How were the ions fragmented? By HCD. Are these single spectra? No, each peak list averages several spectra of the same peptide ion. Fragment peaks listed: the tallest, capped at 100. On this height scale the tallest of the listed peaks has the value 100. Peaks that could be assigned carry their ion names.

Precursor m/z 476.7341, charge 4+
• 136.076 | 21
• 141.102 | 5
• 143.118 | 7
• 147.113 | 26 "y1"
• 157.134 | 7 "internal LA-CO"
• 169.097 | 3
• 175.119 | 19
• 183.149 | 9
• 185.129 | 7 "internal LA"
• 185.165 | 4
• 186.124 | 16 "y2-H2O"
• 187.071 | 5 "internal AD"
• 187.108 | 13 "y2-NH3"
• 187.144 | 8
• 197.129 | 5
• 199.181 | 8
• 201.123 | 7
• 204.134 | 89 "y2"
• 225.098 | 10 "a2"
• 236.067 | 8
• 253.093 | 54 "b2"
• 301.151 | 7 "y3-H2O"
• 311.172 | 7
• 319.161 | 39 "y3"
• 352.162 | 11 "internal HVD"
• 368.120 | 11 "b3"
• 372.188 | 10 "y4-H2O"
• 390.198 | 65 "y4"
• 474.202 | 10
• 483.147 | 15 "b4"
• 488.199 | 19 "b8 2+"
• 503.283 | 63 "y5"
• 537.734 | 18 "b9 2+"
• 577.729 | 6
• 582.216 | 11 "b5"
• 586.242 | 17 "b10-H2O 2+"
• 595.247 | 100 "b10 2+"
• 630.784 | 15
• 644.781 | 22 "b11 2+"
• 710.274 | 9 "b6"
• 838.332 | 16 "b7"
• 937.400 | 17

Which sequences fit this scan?
  DHDDVQQHVDVLLADGK (almost certain, 99%)

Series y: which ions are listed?
y1, y2, y3, y4 and y5.

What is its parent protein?
DNA-binding transcriptional dual regulator ModE (modE, P0A9G8), residues 139 to 155.

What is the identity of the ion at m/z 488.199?
For m/z 488.199, the assignment is b8 2+: the first 8 residues (DHDDVQQH), charge 2+.

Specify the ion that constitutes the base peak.
The identity of the m/z 595.247 peak is b10 2+: the first 10 residues (DHDDVQQHVD), charge 2+.